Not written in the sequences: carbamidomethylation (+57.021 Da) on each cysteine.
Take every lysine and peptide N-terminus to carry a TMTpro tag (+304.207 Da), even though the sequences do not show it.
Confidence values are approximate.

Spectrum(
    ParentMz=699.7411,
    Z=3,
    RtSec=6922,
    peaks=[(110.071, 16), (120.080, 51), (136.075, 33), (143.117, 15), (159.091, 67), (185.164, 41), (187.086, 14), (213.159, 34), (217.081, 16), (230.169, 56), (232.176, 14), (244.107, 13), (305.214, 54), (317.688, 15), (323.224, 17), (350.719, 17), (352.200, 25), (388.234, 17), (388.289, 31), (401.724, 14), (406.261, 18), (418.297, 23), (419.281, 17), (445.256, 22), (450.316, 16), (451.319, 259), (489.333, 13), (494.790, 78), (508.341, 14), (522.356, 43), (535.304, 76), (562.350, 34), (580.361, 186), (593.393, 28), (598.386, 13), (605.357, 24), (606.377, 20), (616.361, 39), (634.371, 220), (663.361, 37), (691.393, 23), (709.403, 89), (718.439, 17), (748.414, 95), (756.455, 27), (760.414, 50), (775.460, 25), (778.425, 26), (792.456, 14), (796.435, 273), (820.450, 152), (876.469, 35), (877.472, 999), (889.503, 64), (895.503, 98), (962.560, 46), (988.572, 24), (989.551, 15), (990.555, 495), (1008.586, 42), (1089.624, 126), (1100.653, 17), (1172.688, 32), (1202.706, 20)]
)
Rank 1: TEVWGLVLVSEEK, probability 0.99
Mods: only the fixed ones | Elemental formula: C84[13C]14H159N17[15N]4O28 | Precursor error: +0.0 ppm | Matched intensity: 77% | Protein match: WD repeat-containing protein 3 (Wdr3, Q8BHB4) | Residues: 192-204 | Species: Mus musculus | Observed mass: 2096.201 Da | Residues the ladder does not order: none
Fragment assignments: 159.091 = W immonium; 185.164 = internal-LV-CO; 213.159 = internal-LV; 217.081 = internal-SE; 244.107 = internal-WG; 305.214 = intact tag; 406.261 = b1; 451.319 = y1; 535.304 = b2; 562.350 = y2-H2O; 580.361 = y2; 606.377 = a3; 616.361 = b3-H2O; 634.371 = b3; 691.393 = y3-H2O; 709.403 = y3; 778.425 = y4-H2O; 792.456 = a4; 796.435 = y4; 820.450 = b4; 877.472 = b5; 895.503 = y5; 962.560 = a6; 990.555 = b6; 1008.586 = y6; 1089.624 = b7; 1202.706 = b8
Likely co-fragmented peptide: NVSLGNVLAVAYAAK [z=3] - 522.356 = y2; 593.393 = y3; 605.357 = b3; 718.439 = b4; 756.455 = y4; 775.460 = b5; 889.503 = b6; 988.572 = b7; 1172.688 = b9

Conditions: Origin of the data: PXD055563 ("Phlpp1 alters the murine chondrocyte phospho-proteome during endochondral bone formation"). The biological material was derived from Mus musculus. Recorded for this sample: material: chondrocytes; extract: total protein (unenriched); fraction: 10. Proteins were proteolysed with trypsin. Run on Orbitrap Fusion Lumos.